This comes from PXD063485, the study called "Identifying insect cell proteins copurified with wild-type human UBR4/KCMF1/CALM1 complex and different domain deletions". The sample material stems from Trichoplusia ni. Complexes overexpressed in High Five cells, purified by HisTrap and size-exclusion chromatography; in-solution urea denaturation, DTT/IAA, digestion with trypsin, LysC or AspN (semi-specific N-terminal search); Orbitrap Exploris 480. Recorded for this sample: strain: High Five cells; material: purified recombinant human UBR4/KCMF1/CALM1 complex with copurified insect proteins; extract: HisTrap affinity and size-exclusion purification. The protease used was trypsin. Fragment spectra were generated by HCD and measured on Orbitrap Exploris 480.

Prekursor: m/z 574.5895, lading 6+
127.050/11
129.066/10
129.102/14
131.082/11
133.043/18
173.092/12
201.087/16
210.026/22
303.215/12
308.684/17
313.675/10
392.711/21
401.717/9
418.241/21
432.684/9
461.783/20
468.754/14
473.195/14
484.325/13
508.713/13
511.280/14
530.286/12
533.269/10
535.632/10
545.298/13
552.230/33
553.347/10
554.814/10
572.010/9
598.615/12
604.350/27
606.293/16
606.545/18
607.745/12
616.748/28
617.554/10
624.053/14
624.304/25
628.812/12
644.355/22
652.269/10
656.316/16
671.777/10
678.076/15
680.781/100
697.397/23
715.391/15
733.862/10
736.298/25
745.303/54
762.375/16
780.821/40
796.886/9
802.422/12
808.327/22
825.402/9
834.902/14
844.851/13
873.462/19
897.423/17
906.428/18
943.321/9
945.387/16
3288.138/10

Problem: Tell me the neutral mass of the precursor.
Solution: Multiplying (m/z − 1.00728) by 6 gives a neutral mass of 3441.493 Da.

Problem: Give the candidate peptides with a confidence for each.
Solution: LRLTC[Carbamidomethyl]ASAPSHAGGSGSGSGAAEGAESAHC[Carbamidomethyl]DDDRK (confidence 99%)

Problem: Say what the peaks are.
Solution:
129.07 int AG
129.10 y1-H2O
133.04 imm(C(cam))
173.09 int AE-CO
201.09 int AE
303.22 y2
313.68 b5-H2O²⁺
392.71 b7-H2O²⁺
401.72 b7²⁺
418.24 y3
473.20 y7²⁺
484.33 b4
508.71 y8²⁺
533.27 y4
552.23 y9²⁺
607.75 y10-H2O²⁺
616.75 y10²⁺
644.36 b5
652.27 y11²⁺
671.78 y12-H2O²⁺
680.78 y12²⁺
715.39 b6
733.86 b15²⁺
736.30 y13-H2O²⁺
745.30 y13²⁺
762.38 b16²⁺
780.82 y14²⁺
796.89 b17-H2O²⁺
802.42 b7
808.33 y6
825.40 b18-H2O²⁺
844.85 y16²⁺
873.46 b8
897.42 b20-H2O²⁺
906.43 b20²⁺
945.39 y7

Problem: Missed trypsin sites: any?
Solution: Number missed: 2, directly after R2 and R34.

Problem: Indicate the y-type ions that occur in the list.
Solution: y2, y3, y4, y6, y7, y8, y9, y10, y11, y12, y13, y14 and y16.

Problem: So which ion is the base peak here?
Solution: The ion y12²⁺ accounts for m/z 680.781: the last 12 residues (GAESAHCDDDRK), charge 2+.